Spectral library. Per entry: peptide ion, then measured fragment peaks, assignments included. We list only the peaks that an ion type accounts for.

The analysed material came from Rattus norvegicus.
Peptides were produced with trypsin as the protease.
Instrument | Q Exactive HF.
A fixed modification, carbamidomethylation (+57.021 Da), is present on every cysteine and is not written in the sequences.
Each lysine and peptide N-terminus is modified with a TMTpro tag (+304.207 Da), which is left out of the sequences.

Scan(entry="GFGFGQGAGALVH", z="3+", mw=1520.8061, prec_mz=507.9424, ions=[(110.071, 7, "immonium H"), (120.081, 100, "immonium F"), (156.077, 25, "y1"), (177.102, 2, "FG-28 internal"), (186.087, 6, "GQ internal"), (205.097, 1, "FG internal"), (237.134, 1, "y2-18"), (242.150, 3, "GAL internal"), (243.109, 1, "GQG internal"), (255.145, 8, "y2"), (257.124, 3, "QGA internal"), (305.214, 1, "tag ion"), (362.236, 5, "b1"), (368.229, 3, "y3"), (439.265, 2, "y4"), (481.309, 3, "a2"), (496.287, 6, "y5"), (538.330, 2, "a3"), (566.325, 51, "b3"), (624.346, 7, "y7"), (685.399, 9, "a4"), (713.394, 15, "b4"), (735.377, 1, "y8-17"), (770.415, 9, "b5"), (792.399, 1, "y9-17"), (809.425, 1, "y9"), (937.483, 1, "b7-18"), (955.495, 3, "b7"), (1065.542, 1, "b9-18"), (1136.581, 1, "b10-18")])
Match confidence: 0.98

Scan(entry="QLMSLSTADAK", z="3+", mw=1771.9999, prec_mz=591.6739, ions=[(145.097, 7, "TA-28 internal"), (159.076, 4, "AD-28 internal"), (161.092, 3, "ST-28 internal"), (171.076, 9, "ST-18 internal"), (173.092, 5, "TA internal"), (173.128, 12, "SL-28 internal"), (183.113, 3, "SL-18 internal"), (187.071, 4, "AD internal"), (189.087, 4, "ST internal"), (201.069, 7, "MS-18 internal"), (201.123, 6, "SL internal"), (219.080, 3, "MS internal"), (288.119, 4, "TAD internal"), (305.214, 12, "tag ion"), (375.151, 3, "STAD internal"), (433.273, 41, "b1"), (451.320, 53, "y1"), (518.362, 5, "a2"), (522.357, 49, "y2"), (546.357, 73, "b2"), (619.374, 5, "y3-18"), (637.384, 64, "y3"), (649.402, 4, "a3"), (677.397, 63, "b3"), (690.406, 7, "y4-18"), (708.421, 28, "y4"), (736.434, 6, "a4"), (746.419, 87, "b4-18"), (764.429, 100, "b4"), (809.469, 11, "y5"), (849.519, 6, "a5"), (859.504, 8, "b5-18"), (877.514, 16, "b5"), (896.500, 10, "y6"), (946.535, 15, "b6-18"), (964.546, 8, "b6"), (1047.581, 3, "b7-18")])
Match confidence: 0.99